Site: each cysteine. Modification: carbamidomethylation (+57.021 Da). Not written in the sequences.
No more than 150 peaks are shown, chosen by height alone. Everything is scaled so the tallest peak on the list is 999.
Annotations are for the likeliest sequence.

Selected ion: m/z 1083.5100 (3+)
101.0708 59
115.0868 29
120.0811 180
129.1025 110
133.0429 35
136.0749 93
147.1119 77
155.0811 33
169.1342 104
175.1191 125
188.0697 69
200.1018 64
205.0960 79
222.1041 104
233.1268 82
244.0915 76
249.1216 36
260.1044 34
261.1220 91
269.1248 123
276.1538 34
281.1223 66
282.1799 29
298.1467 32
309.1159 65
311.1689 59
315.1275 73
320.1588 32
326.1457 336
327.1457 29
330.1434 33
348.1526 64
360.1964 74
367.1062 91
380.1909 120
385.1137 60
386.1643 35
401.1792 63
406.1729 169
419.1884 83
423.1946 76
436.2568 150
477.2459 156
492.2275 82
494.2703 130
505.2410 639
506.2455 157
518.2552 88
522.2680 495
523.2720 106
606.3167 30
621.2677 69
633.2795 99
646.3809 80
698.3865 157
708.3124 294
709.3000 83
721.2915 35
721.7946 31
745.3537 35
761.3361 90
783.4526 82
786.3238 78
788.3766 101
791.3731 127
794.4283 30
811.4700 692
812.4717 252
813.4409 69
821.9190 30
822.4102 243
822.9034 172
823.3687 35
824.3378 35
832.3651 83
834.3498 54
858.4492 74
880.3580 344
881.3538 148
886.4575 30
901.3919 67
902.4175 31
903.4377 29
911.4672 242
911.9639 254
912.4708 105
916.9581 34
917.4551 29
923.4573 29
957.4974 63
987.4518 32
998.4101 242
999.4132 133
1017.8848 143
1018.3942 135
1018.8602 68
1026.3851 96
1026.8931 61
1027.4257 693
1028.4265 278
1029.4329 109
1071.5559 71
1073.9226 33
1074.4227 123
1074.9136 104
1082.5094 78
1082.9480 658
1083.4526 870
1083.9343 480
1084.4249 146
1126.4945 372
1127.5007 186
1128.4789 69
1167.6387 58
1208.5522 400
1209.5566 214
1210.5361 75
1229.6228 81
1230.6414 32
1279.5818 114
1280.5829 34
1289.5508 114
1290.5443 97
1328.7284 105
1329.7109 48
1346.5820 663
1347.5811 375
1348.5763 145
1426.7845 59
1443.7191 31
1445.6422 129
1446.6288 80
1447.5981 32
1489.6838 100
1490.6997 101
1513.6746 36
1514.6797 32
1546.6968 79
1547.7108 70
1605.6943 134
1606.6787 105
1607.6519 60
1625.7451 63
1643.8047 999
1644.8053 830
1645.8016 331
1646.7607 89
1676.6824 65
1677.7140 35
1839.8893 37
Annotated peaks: y1 +R at 175.1191 | y3 +GQ at 360.1964 | y5 +TC at 621.2677 | y6 +S at 708.3124 | y8 +GD at 880.3580 | y9 +F at 1027.4257 | y10 +V at 1126.4945 | y11 +Y at 1289.5508 | y12 +G at 1346.5820 | y13 +V at 1445.6422 | y14 +C at 1605.6943 | y15 +A at 1676.6824 | b7 at 698.3865 | b8 +I at 811.4700 | b13 at 1328.7284 | b16++ +DQA at 821.9190 | y22-NH3++ at 1210.5361 | b8-NH3 at 794.4283 | b12-H2O++ at 606.3167 | int(DAQ) at 315.1275 | int(VGY) at 320.1588 | int(PYS-H2O) at 330.1434 | int(PYS) at 348.1526 | int(ADAQ) at 386.1643 | Imm-Q at 101.0708 | Imm-F at 120.0811 | Imm-C(cam) at 133.0429 | Imm-Y at 136.0749 | b8 isotope at 812.4717 | y8 isotope at 881.3538 | y9 isotope at 1028.4265 | y9 2nd isotope at 1029.4329 | y10 isotope at 1127.5007 | y11 isotope at 1290.5443 | y12 isotope at 1347.5811 | y12 2nd isotope at 1348.5763
First choice: KALADAQIPYSAVDQACVGYVFGDSTCGQR selected as M+1 [0.75]; else KALADAQIPYSAVDQ[Deamidated]ACVGYVFGDSTCGQR [0.15]
Source protein: Sterol carrier protein 2 (SCP2, P22307)
Location: 45-74
Species: Homo sapiens

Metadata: Origin (species): Homo sapiens. The enzyme used for digestion was trypsin. Which fragmentation method? HCD.